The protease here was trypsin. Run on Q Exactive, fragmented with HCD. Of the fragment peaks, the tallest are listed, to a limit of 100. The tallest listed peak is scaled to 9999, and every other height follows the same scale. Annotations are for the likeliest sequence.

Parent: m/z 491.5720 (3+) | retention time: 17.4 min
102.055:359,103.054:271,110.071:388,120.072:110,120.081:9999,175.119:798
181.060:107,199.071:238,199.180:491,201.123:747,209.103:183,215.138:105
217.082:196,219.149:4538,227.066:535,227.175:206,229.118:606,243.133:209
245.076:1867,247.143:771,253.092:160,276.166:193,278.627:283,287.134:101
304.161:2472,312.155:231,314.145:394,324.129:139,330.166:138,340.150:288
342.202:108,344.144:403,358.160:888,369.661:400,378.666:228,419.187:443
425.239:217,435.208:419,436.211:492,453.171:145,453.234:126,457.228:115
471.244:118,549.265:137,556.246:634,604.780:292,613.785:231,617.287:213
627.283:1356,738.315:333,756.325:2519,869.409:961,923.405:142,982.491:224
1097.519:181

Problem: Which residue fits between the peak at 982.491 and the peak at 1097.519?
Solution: Measured gap 115.028 versus residue mass 115.027: a match to aspartate (D).

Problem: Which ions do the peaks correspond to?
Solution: 102.055 imm E, 110.071 imm H, 120.081 imm F, 175.119 y1, 199.180 int LI-CO, 201.123 int VE-CO, 209.103 int AH, 215.138 int IE-CO, 217.082 int ED-CO, 219.149 a2, 227.066 int ED-H2O, 227.175 int LI, 229.118 int VE, 243.133 int IE, 245.076 int ED, 247.143 b2, 253.092 int HD, 278.627 y4²⁺, 287.134 y2-NH3, 304.161 y2, 314.145 y5²⁺, 324.129 int AHD, 340.150 int EDL-H2O, 342.202 int DLI, 344.144 int VED, 358.160 int EDL, 369.661 y6-H2O²⁺, 378.666 y6²⁺, 419.187 y3, 435.208 y7²⁺, 453.171 int EAHD, 457.228 int VEDL, 471.244 int EDLI, 549.265 y9²⁺, 556.246 y4, 604.780 y10-H2O²⁺, 613.785 y10²⁺, 627.283 y5, 738.315 y6-H2O, 756.325 y6, 869.409 y7, 982.491 y8, 1097.519 y9

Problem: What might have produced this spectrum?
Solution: FVEDLIEAHDER
Match confidence: very strong, 99%

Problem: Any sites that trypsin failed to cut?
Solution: No missed sites.

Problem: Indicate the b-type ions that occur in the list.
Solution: b2.

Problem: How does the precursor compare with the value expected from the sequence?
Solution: The expected m/z is 491.5721, making the error -0.1 ppm.